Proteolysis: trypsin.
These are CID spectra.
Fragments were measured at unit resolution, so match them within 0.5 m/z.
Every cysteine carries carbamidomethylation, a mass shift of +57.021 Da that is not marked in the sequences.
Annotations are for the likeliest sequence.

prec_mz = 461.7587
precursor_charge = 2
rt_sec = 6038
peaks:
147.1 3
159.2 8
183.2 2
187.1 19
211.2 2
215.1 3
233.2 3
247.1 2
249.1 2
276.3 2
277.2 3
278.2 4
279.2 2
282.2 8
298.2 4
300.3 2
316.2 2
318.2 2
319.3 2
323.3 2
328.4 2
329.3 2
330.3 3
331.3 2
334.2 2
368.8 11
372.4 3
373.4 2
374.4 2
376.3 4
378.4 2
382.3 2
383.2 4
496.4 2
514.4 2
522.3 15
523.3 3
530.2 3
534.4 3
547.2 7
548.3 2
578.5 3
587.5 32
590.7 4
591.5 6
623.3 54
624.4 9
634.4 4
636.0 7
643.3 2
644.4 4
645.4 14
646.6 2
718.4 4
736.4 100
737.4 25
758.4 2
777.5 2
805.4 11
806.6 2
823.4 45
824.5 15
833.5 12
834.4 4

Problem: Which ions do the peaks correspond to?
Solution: 147.1 (y1 +K), 278.2 (y2 +M), 522.3 (y4 +LM), 623.3 (y5 +T), 736.4 (y6 +L), 368.8 (y6++), 823.4 (y7 +S), 187.1 (b2 +VS), 300.3 (b3 +L), 514.4 (b5 +TL), 645.4 (b6 +M), 718.4 (y6-H2O), 805.4 (y7-H2O), 282.2 (b3-H2O), 383.2 (b4-H2O), 758.4 (b7-H2O), 159.2 (a2), 523.3 (y4 isotope), 624.4 (y5 isotope), 646.6 (b6 isotope), 737.4 (y6 isotope), 806.6 (y7-H2O isotope), 824.5 (y7 isotope)

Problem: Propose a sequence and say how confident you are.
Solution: VSLTLMMK - 99%